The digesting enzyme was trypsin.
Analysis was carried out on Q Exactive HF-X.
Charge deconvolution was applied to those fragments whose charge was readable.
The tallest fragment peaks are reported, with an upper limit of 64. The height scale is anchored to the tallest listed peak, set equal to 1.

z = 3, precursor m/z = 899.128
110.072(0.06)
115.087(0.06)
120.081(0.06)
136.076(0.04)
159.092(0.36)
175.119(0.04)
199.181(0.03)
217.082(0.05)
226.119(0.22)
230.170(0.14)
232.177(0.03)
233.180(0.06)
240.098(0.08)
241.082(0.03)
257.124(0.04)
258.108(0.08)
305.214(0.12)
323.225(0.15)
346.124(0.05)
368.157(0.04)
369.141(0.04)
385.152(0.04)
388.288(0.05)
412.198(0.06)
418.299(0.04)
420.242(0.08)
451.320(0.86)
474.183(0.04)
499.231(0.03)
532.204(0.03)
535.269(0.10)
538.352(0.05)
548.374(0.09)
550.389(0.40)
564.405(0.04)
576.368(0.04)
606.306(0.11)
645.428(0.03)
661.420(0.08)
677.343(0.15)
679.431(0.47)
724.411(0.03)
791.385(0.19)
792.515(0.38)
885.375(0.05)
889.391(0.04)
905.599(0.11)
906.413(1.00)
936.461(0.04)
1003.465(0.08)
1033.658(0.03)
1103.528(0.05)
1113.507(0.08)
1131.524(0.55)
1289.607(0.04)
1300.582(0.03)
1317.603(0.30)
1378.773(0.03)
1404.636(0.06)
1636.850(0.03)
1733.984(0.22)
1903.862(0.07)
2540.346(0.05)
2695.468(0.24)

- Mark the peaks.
  y1 +K[TMTpro] at 451.320 | y2 +V at 550.389 | y3 +E at 679.431 | y4 +I at 792.515 | y5 +L at 905.599 | y6 +Q at 1033.658 | y9 +SEE at 1378.773 | b1 +[TMTpro]-D at 420.242 | b2 +D at 535.269 | b3 +A at 606.306 | b4 +A at 677.343 | b5 +N at 791.385 | b6 +D at 906.413 | b7 +P at 1003.465 | b8 +Q at 1131.524 | b9 +W at 1317.603 | b10 +S at 1404.636 | b14 at 1903.862 | y3-H2O at 661.420 | b6-NH3 at 889.391 | b8-H2O at 1113.507 | b9-NH3 at 1300.582 | a8 at 1103.528 | a9 at 1289.607 | int(SE) at 217.082 | int(PQ) at 226.119 | int(EQ-H2O) at 240.098 | int(AAN) at 257.124 | int(EQ) at 258.108 | int(SEE) at 346.124 | int(PQW) at 412.198 | int(SEEQ) at 474.183 | int(PQWS) at 499.231 | int(WSEE) at 532.204 | immonium W at 159.092 | cleaved tag at 305.214

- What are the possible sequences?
  [TMTpro]-DDAANDPQWSEEQLIEVK[TMTpro] - 99%

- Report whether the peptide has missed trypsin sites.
  No.

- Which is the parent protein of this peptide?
  Multifunctional protein ADE2 isoform X1 (PAICS, A0A9F2KTK4), residues 388 to 405.

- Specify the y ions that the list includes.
  y1, y2, y3, y4, y5, y6 and y9.